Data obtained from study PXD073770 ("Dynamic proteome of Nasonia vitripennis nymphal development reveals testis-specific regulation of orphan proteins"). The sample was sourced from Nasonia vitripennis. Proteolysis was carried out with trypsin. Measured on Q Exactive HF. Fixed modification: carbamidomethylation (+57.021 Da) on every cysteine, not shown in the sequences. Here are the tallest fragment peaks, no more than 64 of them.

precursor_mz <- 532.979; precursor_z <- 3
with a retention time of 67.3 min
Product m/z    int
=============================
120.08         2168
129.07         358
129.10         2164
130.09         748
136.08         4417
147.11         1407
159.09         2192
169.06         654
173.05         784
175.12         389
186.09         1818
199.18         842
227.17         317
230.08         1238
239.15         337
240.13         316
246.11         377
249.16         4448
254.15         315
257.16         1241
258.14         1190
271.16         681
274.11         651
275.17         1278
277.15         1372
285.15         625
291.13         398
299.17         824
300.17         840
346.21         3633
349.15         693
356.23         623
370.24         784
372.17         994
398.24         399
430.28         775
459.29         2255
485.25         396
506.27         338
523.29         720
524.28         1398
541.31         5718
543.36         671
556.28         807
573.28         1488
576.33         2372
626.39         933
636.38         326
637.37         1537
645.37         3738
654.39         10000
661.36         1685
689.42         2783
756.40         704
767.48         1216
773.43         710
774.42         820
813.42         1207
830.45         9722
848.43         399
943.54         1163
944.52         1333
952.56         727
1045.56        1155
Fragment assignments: 147.11 y1+ +K | 275.17 y2+ +Q | 346.21 y3+ +A | 459.29 y4+ +L | 645.37 y5+ +W | 773.43 y6+ +Q | 830.45 y7+ +G | 943.54 y8+ +I | 257.16 b2+ +KQ | 356.23 b3+ +V | 541.31 b5+ +GQ | 271.16 b5++ | 654.39 b6+ +L | 767.48 b7+ +I | 952.56 b9+ +GQ | 129.10 y1-H2O+ | 130.09 y1-NH3+ | 258.14 y2-NH3+ | 756.40 y6-NH3+ | 813.42 y7-NH3+ | 239.15 b2-H2O+ | 240.13 b2-NH3+ | 120.08 b2-H2O++ | 524.28 b5-NH3+ | 636.38 b6-H2O+ | 637.37 b6-NH3+ | 186.09 GQ internal | 199.18 LI-CO internal | 227.17 LI internal | 285.15 QVG internal | 299.17 GQL internal | 300.17 WL internal | 372.17 GQW internal | 398.24 VGQL internal | 485.25 IGQW internal | 159.09 imm. W
Sequence: KQVGQLIGQWLAQK
How sure: almost certain, 99%
Elemental formula: C73H121N21O19 | Monoisotopic mass: 1595.9148 Da | Matched intensity: 66% | Bonds covered: 11 of 13 | From protein: Serine protease K12H4.7 (A0A7M7QNF4) | Protein positions: 480-493 | Organism: Nasonia vitripennis | Neutral mass: 1595.915 Da